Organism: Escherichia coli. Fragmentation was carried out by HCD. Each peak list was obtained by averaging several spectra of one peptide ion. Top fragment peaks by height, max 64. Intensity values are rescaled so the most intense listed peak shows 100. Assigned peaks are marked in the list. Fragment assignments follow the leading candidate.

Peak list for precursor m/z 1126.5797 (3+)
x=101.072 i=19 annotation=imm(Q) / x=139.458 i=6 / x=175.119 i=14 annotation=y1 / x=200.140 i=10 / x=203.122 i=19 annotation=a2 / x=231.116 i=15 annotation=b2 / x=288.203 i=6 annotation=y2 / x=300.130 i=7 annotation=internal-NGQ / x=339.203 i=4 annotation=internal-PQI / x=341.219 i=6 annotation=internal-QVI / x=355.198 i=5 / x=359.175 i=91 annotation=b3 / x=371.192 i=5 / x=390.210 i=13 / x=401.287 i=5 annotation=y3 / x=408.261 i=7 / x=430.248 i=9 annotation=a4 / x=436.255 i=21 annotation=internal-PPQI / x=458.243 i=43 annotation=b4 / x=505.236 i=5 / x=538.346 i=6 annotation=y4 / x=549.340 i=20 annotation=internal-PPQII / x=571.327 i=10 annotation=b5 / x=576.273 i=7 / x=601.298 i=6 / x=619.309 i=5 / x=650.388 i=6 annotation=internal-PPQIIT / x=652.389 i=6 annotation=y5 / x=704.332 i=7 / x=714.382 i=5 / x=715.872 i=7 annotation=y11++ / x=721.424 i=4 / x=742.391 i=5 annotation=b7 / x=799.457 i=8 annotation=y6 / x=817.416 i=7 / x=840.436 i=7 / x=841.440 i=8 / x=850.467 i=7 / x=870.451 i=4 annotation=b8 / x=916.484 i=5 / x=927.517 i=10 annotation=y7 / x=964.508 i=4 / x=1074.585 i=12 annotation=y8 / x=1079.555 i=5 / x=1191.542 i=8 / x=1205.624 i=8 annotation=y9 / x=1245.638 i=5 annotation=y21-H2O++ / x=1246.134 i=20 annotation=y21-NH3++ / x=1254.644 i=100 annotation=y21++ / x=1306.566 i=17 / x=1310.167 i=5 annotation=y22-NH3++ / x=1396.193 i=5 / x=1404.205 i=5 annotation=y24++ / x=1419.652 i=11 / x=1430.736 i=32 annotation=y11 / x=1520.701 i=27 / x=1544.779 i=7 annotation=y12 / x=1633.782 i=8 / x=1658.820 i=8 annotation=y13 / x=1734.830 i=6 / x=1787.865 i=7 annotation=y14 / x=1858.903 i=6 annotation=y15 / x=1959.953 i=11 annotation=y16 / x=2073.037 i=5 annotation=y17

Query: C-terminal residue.
Arginine, i.e. R.

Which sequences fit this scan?
MVQVINGQPPQIITAENNPQMFQFNHLLR (prob. 0.99)

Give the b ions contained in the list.
b2, b3, b4, b5, b7 and b8.

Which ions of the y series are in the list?
y1, y2, y3, y4, y5, y6, y7, y8, y9, y11, y12, y13, y14, y15, y16, y17, y21 and y24.